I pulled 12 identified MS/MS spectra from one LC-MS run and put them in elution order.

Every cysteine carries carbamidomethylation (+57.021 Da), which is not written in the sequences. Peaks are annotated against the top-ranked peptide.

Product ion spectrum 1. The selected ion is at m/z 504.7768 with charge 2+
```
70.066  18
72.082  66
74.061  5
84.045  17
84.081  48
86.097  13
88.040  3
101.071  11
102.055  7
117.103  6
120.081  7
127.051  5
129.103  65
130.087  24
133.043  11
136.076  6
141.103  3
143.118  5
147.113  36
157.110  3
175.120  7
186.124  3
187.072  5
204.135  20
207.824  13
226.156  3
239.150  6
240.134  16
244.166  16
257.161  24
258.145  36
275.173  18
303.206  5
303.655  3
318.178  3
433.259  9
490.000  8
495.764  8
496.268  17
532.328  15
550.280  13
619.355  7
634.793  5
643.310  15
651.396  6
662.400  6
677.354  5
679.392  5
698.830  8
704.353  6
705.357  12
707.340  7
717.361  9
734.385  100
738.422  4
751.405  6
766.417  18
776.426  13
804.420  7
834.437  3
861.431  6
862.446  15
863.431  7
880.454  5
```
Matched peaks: 147.113 -> y1 +K | 275.173 -> y2 +Q | 433.259 -> b3 +RYI | 532.328 -> b4 +V | 619.355 -> b5 +S | 734.385 -> b6 +D | 862.446 -> b7 +Q | 129.103 -> y1-H2O | 130.087 -> y1-NH3 | 257.161 -> y2-H2O | 258.145 -> y2-NH3 | 834.437 -> y7-H2O | 717.361 -> b6-NH3 | 496.268 -> parent-NH3²⁺ | 72.082 -> imm(V) | 84.045 -> imm(Q-NH3) | 84.081 -> imm(K-NH3) | 86.097 -> imm(L/I) | 88.040 -> imm(D) | 101.071 -> imm(Q) | 136.076 -> imm(Y)
Peptide call: RYIVSDQK
Probability: 99%
PTMs: none | Calculated mass: 1007.5400 Da | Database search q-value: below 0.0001

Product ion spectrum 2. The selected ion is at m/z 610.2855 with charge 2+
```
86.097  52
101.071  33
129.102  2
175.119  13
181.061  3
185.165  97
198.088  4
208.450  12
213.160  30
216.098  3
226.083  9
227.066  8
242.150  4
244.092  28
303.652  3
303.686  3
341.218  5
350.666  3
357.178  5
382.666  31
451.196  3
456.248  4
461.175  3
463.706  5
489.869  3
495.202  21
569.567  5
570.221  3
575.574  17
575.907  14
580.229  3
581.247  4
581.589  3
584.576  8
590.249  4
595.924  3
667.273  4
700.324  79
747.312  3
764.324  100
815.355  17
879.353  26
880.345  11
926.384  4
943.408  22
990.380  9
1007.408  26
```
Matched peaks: 175.119 -> y1 +R | 451.196 -> y3 +M[Oxidation]E | 667.273 -> y5 +SE | 764.324 -> y6 +P | 382.666 -> y6²⁺ | 879.353 -> y7 +D | 1007.408 -> y8 +Q | 213.160 -> b2 +VI | 341.218 -> b3 +Q | 456.248 -> b4 +D | 700.324 -> y6-CH4SO | 350.666 -> y6-CH4SO²⁺ | 815.355 -> y7-CH4SO | 943.408 -> y8-CH4SO | 990.380 -> y8-NH3 | 495.202 -> y8-H2O²⁺ | 185.165 -> a2 | 216.098 -> internal QD-CO | 242.150 -> internal IQ | 244.092 -> internal QD | 357.178 -> internal IQD | 86.097 -> imm(L/I) | 101.071 -> imm(Q)
Peptide call: VIQDPSEM[Oxidation]ER
Probability: 99%
PTMs: oxidation on M8 | Calculated mass: 1218.5551 Da | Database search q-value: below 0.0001

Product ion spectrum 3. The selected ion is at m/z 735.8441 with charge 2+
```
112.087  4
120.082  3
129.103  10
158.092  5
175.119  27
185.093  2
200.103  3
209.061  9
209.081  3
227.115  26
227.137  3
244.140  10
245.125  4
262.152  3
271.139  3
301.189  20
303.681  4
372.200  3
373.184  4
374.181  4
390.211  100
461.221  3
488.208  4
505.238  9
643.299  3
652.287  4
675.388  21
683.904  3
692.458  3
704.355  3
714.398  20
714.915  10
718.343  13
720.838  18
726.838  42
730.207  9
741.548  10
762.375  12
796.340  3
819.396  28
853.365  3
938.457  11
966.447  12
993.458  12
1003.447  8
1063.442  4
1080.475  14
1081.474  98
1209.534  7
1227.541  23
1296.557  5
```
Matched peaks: 175.119 -> y1 +R | 262.152 -> y2 +S | 704.355 -> y6 | 819.396 -> y7 +D | 966.447 -> y8 +F | 505.238 -> b4 | 652.287 -> b5 +F | 1080.475 -> b9 | 1209.534 -> b10 +E | 1296.557 -> b11 +S | 158.092 -> y1-NH3 | 244.140 -> y2-H2O | 245.125 -> y2-NH3 | 373.184 -> y3-H2O | 726.838 -> parent-H2O²⁺ | 112.087 -> imm(R-NH3) | 120.082 -> imm(F)
Peptide call: VEEFFDAEIESR
Probability: 99%
PTMs: none | Calculated mass: 1469.6674 Da | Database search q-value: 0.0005

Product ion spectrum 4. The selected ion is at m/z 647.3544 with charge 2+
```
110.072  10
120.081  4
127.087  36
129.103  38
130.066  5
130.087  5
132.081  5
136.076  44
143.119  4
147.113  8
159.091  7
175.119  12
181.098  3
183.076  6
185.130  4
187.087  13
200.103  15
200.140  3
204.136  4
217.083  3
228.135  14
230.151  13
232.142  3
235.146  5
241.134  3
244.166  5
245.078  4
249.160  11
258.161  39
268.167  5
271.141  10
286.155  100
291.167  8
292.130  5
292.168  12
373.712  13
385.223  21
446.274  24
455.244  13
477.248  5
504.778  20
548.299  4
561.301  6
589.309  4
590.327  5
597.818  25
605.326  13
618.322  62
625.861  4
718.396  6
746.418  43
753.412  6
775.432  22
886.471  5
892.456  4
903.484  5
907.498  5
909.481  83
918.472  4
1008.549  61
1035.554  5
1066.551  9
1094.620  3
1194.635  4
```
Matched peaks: 175.119 -> y1 +R | 232.142 -> y2 +G | 446.274 -> y4 +TL | 561.301 -> y5 +D | 618.322 -> y6 +G | 746.418 -> y7 +K | 373.712 -> y7²⁺ | 909.481 -> y8 +Y | 455.244 -> y8²⁺ | 1008.549 -> y9 +V | 504.778 -> y9²⁺ | 1194.635 -> y10 +W | 597.818 -> y10²⁺ | 286.155 -> b2 +VW | 385.223 -> b3 +V | 892.456 -> y8-NH3 | 589.309 -> y10-NH3²⁺ | 258.161 -> a2 | 217.083 -> internal DT | 292.168 -> internal YK | 136.076 -> imm(Y) | 159.091 -> imm(W)
Peptide call: VWVYKGDTLGR
Probability: 99%
PTMs: none | Calculated mass: 1292.6877 Da | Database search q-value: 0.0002

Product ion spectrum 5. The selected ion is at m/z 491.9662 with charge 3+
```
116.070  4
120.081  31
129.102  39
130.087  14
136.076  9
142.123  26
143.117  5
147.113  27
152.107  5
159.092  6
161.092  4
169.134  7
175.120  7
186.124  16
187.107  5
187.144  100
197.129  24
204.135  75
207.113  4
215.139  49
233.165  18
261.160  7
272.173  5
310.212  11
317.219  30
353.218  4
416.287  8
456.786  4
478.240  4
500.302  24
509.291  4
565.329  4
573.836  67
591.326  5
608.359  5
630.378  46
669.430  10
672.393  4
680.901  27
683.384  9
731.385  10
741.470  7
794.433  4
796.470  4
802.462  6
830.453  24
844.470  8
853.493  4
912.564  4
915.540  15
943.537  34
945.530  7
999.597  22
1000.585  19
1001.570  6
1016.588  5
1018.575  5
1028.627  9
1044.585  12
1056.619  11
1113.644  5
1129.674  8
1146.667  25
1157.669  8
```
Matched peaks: 147.113 -> y1 +K | 204.135 -> y2 +G | 317.219 -> y3 +I | 416.287 -> y4 +V | 669.430 -> y7 +PGV | 912.564 -> y9 +SR | 456.786 -> y9²⁺ | 999.597 -> y10 +S | 500.302 -> y10²⁺ | 1146.667 -> y11 +F | 573.836 -> y11²⁺ | 630.378 -> y12²⁺ +I | 680.901 -> y13²⁺ +T | 215.139 -> b2 +IT | 1157.669 -> b11 | 129.102 -> y1-H2O | 130.087 -> y1-NH3 | 186.124 -> y2-H2O | 187.107 -> y2-NH3 | 672.393 -> y13-NH3²⁺ | 197.129 -> b2-H2O | 310.212 -> b3-H2O | 187.144 -> a2 | 1129.674 -> a11 | 233.165 -> internal IF-CO | 261.160 -> internal IF | 353.218 -> internal PGVV | 478.240 -> internal FSSR | 120.081 -> imm(F)
Peptide call: ITIFSSRPGVVIGK
Probability: 99%
PTMs: none | Calculated mass: 1472.8715 Da | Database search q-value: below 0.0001

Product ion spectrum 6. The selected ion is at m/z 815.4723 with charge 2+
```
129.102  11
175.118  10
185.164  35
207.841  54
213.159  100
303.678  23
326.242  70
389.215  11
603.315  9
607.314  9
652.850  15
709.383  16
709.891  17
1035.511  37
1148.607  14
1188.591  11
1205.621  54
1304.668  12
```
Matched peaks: 389.215 -> y3 +NQK | 607.314 -> y5 +AF | 1035.511 -> y9 | 1148.607 -> y10 +L | 1205.621 -> y11 +G | 603.315 -> y11²⁺ | 652.850 -> y12²⁺ +V | 709.383 -> y13²⁺ +L | 213.159 -> b2 +VL | 326.242 -> b3 +L | 129.102 -> y1-H2O | 1188.591 -> y11-NH3 | 185.164 -> a2 | 709.891 -> y13²⁺ iso1
Peptide call: VLLVGLGKQDAFNQK
Probability: 99%
PTMs: none | Calculated mass: 1628.9250 Da | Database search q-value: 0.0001

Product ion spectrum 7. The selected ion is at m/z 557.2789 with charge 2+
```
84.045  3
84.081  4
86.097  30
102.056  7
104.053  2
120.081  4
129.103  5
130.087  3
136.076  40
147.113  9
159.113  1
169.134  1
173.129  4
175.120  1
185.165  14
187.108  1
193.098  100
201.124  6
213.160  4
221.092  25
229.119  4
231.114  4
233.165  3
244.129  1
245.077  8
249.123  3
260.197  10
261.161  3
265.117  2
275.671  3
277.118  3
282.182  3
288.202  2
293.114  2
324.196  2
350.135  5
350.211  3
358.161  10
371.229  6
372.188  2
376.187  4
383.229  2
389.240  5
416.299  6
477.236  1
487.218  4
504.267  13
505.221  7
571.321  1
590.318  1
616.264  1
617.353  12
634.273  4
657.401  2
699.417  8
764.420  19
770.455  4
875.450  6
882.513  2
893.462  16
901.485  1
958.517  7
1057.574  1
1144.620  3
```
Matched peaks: 147.113 -> y1 +K | 260.197 -> y2 +I | 389.240 -> y3 +E | 504.267 -> y4 +D | 617.353 -> y5 +L | 764.420 -> y6 +F | 893.462 -> y7 +E | 221.092 -> b2 +GY | 350.135 -> b3 +E | 129.103 -> y1-H2O | 130.087 -> y1-NH3 | 371.229 -> y3-H2O | 875.450 -> y7-H2O | 193.098 -> a2 | 201.124 -> internal LD-CO | 229.119 -> internal LD | 233.165 -> internal FL-CO | 245.077 -> internal DE | 249.123 -> internal EF-CO | 261.161 -> internal FL | 265.117 -> internal YE-CO | 277.118 -> internal EF | 293.114 -> internal YE | 358.161 -> internal LDE | 376.187 -> internal FLD | 84.045 -> imm(E-H2O) | 84.081 -> imm(K-NH3) | 86.097 -> imm(L/I) | 102.056 -> imm(E) | 120.081 -> imm(F) | 136.076 -> imm(Y)
Peptide call: GYEFLDEIK
Probability: 99%
PTMs: none | Calculated mass: 1112.5390 Da | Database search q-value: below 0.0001

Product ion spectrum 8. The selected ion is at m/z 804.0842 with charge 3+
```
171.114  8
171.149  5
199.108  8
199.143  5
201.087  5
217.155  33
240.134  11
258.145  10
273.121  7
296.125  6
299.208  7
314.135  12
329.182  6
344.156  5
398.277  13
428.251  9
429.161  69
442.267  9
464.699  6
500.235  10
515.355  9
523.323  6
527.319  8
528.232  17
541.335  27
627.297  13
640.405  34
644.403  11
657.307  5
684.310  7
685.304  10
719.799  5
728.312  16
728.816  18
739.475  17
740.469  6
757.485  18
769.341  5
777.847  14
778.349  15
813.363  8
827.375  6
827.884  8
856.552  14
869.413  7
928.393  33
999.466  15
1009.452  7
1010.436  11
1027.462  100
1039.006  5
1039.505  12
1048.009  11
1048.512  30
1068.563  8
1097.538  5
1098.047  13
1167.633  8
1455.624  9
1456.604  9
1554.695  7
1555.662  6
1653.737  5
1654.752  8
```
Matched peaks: 217.155 -> y2 +VV | 515.355 -> y5 +KAV | 644.403 -> y6 +E | 757.485 -> y7 +I | 856.552 -> y8 +V | 273.121 -> b3 +TGN | 344.156 -> b4 +A | 685.304 -> b7 +GFH | 813.363 -> b8 +Q | 928.393 -> b9 +D | 464.699 -> b9²⁺ | 1027.462 -> b10 +V | 1455.624 -> b14 | 728.312 -> b14²⁺ | 1554.695 -> b15 +V | 777.847 -> b15²⁺ | 1653.737 -> b16 +V | 827.375 -> b16²⁺ | 1048.009 -> b20²⁺ | 1097.538 -> b21²⁺ +V | 199.143 -> y2-H2O | 739.475 -> y7-H2O | 527.319 -> y10-NH3²⁺ | 1009.452 -> b10-H2O | 1010.436 -> b10-NH3 | 719.799 -> b14-NH3²⁺ | 769.341 -> b15-NH3²⁺ | 1039.006 -> b20-H2O²⁺ | 1039.505 -> b20-NH3²⁺ | 657.307 -> a7 | 999.466 -> a10 | 171.114 -> internal AV | 199.108 -> internal PT | 240.134 -> internal EK-H2O | 258.145 -> internal EK | 296.125 -> internal PTD-H2O | 299.208 -> internal KAV | 314.135 -> internal PTD | 329.182 -> internal EKA | 398.277 -> internal KAVV | 428.251 -> internal EKAV | 429.161 -> internal PTDD | 442.267 -> internal IEKA | 528.232 -> internal PTDDV | 627.297 -> internal PTDDVV | 728.816 -> b14²⁺ iso1 | 778.349 -> b15²⁺ iso1 | 827.884 -> b16²⁺ iso1 | 1098.047 -> b21²⁺ iso1 | 1654.752 -> b16 iso1
Peptide call: TGNAGFHQDVPTDDVVIEKAVVV
Probability: 99%
PTMs: none | Calculated mass: 2409.2176 Da | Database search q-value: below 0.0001

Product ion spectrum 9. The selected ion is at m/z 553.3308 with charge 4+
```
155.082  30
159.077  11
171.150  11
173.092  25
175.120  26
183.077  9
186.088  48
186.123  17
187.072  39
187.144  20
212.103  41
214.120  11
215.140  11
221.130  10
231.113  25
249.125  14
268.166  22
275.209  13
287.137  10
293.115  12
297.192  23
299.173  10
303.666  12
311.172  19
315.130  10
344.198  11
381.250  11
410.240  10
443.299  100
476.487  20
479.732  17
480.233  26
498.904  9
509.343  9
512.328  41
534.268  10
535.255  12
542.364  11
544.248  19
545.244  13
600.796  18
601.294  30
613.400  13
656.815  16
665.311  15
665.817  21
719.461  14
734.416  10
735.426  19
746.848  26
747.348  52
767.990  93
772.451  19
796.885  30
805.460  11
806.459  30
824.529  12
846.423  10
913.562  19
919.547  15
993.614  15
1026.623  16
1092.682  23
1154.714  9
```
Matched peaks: 275.209 -> y2 +KK | 443.299 -> y4 +PA | 542.364 -> y5 +V | 613.400 -> y6 +A | 913.562 -> y9 +TAQ | 1026.623 -> y10 +I | 1154.714 -> y11 +K | 719.461 -> y14²⁺ +GLL | 767.990 -> y15²⁺ +P | 512.328 -> y15³⁺ | 824.529 -> y16²⁺ +L | 186.088 -> b3 +GAG | 315.130 -> b4 +E | 735.426 -> b15²⁺ | 545.244 -> b6-H2O | 287.137 -> a4 | 268.166 -> internal LPG | 297.192 -> internal PAK | 299.173 -> internal QAV | 381.250 -> internal LPGL | 509.343 -> internal PGLLK
Peptide call: GAGEFTLPGLLKITAQAVPAKK
Probability: 99%
PTMs: none | Calculated mass: 2209.2834 Da | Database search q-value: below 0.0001

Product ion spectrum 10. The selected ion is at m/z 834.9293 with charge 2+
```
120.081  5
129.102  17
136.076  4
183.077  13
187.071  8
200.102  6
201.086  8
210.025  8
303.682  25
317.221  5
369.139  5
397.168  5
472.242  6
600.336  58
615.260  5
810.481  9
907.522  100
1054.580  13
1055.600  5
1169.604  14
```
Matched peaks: 317.221 -> y3 +LGK | 600.336 -> y6 +PGE | 810.481 -> y8 +PL | 907.522 -> y9 +P | 1054.580 -> y10 +F | 1169.604 -> y11 +D | 201.086 -> b2 +EA | 615.260 -> b6 | 129.102 -> y1-H2O | 183.077 -> b2-H2O | 369.139 -> b4-H2O | 187.071 -> internal EG | 120.081 -> imm(F)
Peptide call: EAEGLDFPPLPGELGK
Probability: 90%
PTMs: none | Calculated mass: 1667.8407 Da | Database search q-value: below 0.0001

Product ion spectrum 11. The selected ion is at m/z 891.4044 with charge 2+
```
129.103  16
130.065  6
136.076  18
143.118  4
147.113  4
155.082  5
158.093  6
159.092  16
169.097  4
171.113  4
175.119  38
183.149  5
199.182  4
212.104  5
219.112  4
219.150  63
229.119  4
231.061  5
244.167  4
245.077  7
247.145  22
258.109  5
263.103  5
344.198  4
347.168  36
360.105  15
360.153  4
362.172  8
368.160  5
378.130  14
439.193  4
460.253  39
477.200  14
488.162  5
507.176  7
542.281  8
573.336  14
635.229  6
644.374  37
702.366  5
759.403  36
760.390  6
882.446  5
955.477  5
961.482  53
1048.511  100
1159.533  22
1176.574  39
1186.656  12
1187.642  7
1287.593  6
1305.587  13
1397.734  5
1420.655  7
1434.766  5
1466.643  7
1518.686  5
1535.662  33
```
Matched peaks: 175.119 -> y1 +R | 347.168 -> y3 +GD | 460.253 -> y4 +L | 573.336 -> y5 +I | 644.374 -> y6 +A | 759.403 -> y7 +D | 961.482 -> y9 +AM | 1048.511 -> y10 +S | 1176.574 -> y11 +Q | 1535.662 -> y14 +DDE | 247.145 -> b2 +VF | 362.172 -> b3 +D | 477.200 -> b4 +D | 158.093 -> y1-NH3 | 1287.593 -> y12-H2O | 219.150 -> a2 | 143.118 -> internal LG-CO | 171.113 -> internal LG | 231.061 -> internal DD | 245.077 -> internal DE | 258.109 -> internal EQ | 263.103 -> internal FD | 360.105 -> internal DDE | 378.130 -> internal FDD | 488.162 -> internal DDEQ | 507.176 -> internal FDDE
Peptide call: VFDDEQSAMDAILGDR
Probability: 99%
PTMs: none | Calculated mass: 1780.7938 Da | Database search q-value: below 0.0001

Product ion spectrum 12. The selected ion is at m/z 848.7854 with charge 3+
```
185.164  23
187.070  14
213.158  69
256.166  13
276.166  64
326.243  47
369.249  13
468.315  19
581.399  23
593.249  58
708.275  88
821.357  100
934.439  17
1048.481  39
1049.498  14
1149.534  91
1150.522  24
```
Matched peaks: 276.166 -> y2 +TR | 593.249 -> y5 +SDD | 708.275 -> y6 +D | 821.357 -> y7 +L | 934.439 -> y8 +L | 1048.481 -> y9 +N | 1149.534 -> y10 +T | 213.158 -> b2 +VL | 326.243 -> b3 +L | 581.399 -> b6 +LAA | 185.164 -> a2 | 187.070 -> internal EG | 256.166 -> internal LAA | 369.249 -> internal LLAA
Peptide call: VLLLAALAEGETTITNLLDSDDTR
Probability: 90%
PTMs: none | Calculated mass: 2543.3330 Da | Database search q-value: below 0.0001

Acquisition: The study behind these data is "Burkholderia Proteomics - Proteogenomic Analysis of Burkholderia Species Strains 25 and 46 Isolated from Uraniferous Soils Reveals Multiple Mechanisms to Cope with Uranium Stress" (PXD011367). The sample was taken from Burkholderia sp. H5.7(2011). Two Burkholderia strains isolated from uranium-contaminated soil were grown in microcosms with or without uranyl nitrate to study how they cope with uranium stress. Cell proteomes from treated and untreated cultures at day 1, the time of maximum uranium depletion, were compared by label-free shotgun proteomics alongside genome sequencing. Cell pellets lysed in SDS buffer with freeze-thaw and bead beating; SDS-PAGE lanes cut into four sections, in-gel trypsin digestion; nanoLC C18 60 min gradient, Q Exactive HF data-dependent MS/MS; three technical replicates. Proteolytic enzyme: trypsin.